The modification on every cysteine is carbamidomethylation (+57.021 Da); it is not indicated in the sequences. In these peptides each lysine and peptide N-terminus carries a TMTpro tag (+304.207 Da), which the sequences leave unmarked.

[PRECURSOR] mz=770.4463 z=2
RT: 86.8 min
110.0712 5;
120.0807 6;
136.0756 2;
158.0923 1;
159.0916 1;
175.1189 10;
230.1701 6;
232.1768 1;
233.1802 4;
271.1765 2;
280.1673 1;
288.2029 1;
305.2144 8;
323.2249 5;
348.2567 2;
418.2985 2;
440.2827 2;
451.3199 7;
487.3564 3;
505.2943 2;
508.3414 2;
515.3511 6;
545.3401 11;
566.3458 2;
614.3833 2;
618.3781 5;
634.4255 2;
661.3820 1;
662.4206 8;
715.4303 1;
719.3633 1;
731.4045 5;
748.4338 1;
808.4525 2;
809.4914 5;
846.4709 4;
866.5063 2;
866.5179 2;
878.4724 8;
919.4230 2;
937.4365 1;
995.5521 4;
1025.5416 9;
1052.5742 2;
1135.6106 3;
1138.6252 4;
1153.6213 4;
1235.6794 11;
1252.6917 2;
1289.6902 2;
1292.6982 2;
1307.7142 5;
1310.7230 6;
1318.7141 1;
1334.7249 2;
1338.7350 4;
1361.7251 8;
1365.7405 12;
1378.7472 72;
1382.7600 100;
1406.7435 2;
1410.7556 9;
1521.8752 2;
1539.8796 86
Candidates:
1. PLFFGEGTVLR (0.99)
Molecular formula: C67[13C]7H115N15[15N]2O18
Theoretical neutral mass: 1538.8782 Da
Precursor error: -0.1 ppm
Explained intensity: 38%
Bonds covered: 10 of 10
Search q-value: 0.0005
Protein: Cytosolic purine 5'-nucleotidase (Nt5c2, D3ZMY7)
Protein's organism: Rattus norvegicus
Neutral mass: 1538.878 Da
Order not shown by the fragments: none
Peak assignments:
  120.0807 F immonium
  158.0923 y1-NH3
  175.1189 y1
  271.1765 y2-NH3
  288.2029 y2
  305.2144 whole tag
  487.3564 a2
  515.3511 b2
  545.3401 y5
  634.4255 a3
  662.4206 b3
  731.4045 y7
  809.4914 b4
  866.5063 b5
  878.4724 y8
  995.5521 b6
  1025.5416 y9
  1052.5742 b7
  1135.6106 b8-H2O
  1138.6252 y10
  1153.6213 b8
  1252.6917 b9
  1539.8796 p

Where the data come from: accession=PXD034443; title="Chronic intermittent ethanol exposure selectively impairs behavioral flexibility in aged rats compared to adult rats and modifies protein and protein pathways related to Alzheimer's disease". The specimen is from Rattus norvegicus. Peptides were generated by digestion with trypsin. Analysis was carried out on Q Exactive HF.